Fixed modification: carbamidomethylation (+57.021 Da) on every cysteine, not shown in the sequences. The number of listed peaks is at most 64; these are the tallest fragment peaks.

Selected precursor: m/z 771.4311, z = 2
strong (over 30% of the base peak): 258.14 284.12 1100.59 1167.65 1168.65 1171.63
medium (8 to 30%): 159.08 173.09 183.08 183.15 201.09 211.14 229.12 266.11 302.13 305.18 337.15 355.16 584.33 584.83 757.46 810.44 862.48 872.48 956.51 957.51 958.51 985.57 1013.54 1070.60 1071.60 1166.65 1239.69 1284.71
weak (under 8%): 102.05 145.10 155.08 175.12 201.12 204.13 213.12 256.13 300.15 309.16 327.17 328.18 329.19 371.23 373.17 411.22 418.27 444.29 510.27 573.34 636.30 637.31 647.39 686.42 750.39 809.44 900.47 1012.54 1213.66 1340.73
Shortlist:
#1 TGVIADLDALEGVIR [very high]
Modified residues: none | Precursor error: +1.0 ppm
Identified fragments: 102.05 [imm. E], 159.08 [b2], 175.12 [y1], 258.14 [b3], 300.15 [int IAD], 371.23 [b4], 444.29 [y4], 573.34 [y5], 686.42 [y6], 757.46 [y7], 872.48 [y8], 985.57 [y9], 1100.59 [y10], 1171.63 [y11], 1284.71 [y12]
Likely co-fragmented peptide: EATAPIFYDILTGK [z=2] - 201.09 [b2], 204.13 [y2], 302.13 [b3], 305.18 [y3], 373.17 [b4], 418.27 [y4], 809.44 [y7], 956.51 [y8], 1166.65 [y10]

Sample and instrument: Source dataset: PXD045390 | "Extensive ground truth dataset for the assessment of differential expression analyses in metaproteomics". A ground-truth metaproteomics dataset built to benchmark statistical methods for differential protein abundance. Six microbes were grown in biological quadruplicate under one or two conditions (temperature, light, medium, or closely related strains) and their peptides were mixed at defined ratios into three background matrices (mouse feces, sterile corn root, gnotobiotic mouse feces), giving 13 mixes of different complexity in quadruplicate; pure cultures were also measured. Digested with trypsin. Setup: Orbitrap Exploris 480, HCD.